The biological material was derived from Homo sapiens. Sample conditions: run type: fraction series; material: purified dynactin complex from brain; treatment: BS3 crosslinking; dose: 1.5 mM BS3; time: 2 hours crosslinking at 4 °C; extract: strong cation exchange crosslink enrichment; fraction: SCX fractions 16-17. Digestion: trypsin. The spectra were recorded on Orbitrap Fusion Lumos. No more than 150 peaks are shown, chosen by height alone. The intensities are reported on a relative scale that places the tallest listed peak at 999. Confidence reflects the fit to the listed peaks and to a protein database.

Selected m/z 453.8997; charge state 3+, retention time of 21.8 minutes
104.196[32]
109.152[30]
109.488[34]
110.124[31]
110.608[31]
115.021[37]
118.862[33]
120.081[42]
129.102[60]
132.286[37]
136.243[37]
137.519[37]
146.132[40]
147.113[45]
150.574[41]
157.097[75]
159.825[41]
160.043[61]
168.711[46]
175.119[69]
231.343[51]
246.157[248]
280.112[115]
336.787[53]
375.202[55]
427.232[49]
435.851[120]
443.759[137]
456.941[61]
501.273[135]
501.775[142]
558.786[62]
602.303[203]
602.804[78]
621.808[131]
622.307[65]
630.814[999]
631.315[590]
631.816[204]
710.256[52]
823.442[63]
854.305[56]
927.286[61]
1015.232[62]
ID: VGSDDLERIEAR [0.99]
Modified residues: none
Matched intensity: 70%
Cleavages seen: 8 of 11
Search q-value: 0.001
Source protein: PH and SEC7 domain-containing protein 2 (PSD2, Q9BQI7)
Residues: 721-732
Protein's organism: Homo sapiens
Precursor neutral mass: 1358.677 Da
Peak labels:
ion	m/z
a2	129.102
b2	157.097
y1	175.119
y2	246.157
y3	375.202
y7++	443.759
y8++	501.273
y8++ isotope	501.775
y9++	558.786
y10++	602.303
y10++ isotope	602.804
y11-H2O++	621.808
y11-H2O++ isotope	622.307
y11++	630.814
y11++ isotope	631.315
y11++ 2nd isotope	631.816